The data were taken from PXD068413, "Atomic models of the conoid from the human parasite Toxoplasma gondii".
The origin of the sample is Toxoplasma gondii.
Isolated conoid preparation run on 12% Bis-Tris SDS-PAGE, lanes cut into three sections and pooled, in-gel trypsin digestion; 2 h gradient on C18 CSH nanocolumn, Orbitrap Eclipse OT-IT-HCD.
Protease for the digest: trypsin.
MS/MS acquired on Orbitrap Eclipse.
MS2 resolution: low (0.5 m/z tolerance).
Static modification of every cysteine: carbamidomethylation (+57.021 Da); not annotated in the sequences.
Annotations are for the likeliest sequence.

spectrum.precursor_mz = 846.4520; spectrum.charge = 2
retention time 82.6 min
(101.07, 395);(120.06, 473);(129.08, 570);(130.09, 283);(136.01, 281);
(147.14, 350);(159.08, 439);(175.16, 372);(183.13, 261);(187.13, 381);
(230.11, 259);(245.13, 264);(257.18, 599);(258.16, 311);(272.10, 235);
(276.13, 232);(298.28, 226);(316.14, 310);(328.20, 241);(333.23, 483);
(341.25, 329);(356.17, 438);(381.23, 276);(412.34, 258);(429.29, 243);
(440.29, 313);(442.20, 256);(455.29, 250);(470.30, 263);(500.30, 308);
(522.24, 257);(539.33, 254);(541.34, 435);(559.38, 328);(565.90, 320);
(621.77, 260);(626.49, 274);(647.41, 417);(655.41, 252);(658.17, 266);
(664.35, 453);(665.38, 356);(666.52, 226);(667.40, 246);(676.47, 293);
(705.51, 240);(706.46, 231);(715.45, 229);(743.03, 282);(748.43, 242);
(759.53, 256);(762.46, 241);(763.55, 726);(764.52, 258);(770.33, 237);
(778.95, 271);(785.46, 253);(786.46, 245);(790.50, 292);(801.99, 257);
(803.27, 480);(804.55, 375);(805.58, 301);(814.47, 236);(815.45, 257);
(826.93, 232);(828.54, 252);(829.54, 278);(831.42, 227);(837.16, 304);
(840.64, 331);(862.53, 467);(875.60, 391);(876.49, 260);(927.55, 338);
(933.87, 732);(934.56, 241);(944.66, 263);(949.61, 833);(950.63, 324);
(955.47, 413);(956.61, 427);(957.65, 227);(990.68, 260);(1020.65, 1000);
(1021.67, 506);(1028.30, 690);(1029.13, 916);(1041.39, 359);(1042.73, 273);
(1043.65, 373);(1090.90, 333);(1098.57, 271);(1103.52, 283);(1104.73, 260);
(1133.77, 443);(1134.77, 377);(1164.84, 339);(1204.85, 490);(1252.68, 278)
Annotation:
1020.65 y10
949.61 y9
763.55 y7
1021.67 y10 13C
1204.85 y12
333.23 y3
120.06 imm F
862.53 y8
1133.77 y11
541.34 b6-18
1134.77 y11 13C
175.16 y1
559.38 b6
950.63 y9 13C
676.47 y6
470.30 b5-18
764.52 y7 13C
715.45 a8
Interpretation: ETVSAALASVSPFVASR
Confidence: firm, 99%
Other possibilities: none found
Modified residues: none
Molecular formula: C74H122N20O25
Calculated mass: 1690.8890 Da
Precursor mass error: +0.3 ppm
Matched intensity: 24%
Backbone bonds with an ion: 9 of 16
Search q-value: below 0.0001
Protein's organism: Toxoplasma gondii
Order not fixed by the main ion series: E1-A5, P12-V14, A15-S16